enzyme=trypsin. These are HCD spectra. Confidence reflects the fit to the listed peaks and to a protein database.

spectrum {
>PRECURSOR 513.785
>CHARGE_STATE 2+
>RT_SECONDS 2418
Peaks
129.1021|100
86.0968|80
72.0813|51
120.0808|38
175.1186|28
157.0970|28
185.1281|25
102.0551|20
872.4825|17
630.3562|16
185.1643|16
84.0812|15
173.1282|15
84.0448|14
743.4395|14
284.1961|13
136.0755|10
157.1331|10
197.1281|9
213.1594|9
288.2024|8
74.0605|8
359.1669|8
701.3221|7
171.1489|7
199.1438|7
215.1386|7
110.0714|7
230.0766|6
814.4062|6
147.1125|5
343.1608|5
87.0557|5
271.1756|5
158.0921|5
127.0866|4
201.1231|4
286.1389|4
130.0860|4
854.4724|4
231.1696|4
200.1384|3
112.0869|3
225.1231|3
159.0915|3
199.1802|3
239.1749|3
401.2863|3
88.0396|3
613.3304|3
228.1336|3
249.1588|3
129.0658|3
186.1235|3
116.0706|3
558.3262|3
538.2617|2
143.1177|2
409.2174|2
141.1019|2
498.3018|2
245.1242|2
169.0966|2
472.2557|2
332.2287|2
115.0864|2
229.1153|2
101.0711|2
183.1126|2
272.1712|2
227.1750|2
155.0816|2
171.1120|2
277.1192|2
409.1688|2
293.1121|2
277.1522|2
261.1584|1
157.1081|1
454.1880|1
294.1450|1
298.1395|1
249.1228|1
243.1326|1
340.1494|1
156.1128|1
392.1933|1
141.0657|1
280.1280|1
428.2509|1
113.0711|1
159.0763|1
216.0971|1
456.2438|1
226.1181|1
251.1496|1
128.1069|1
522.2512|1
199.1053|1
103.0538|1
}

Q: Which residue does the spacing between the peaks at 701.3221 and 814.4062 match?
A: The residue mass of leucine or isoleucine (L/I) is 113.0841, which matches the gap of 113.0841.

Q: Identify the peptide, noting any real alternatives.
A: VLIYEFSR [0.99]

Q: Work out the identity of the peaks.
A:
y1+: 175.1186
y3+: 409.2174
y4+: 538.2617
y5+: 701.3221
y6+: 814.4062
b2+: 213.1594
y1-H2O+: 157.1081
y1-NH3+: 158.0921
y2-NH3+: 245.1242
y3-NH3+: 392.1933
a2+: 185.1643
immonium V: 72.0813
immonium E-H2O: 84.0448
immonium L/I: 86.0968
immonium E: 102.0551
immonium R-NH3: 112.0869
immonium F: 120.0808
immonium Y: 136.0755

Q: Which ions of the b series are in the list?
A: b2.

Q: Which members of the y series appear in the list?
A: y1, y3, y4, y5 and y6.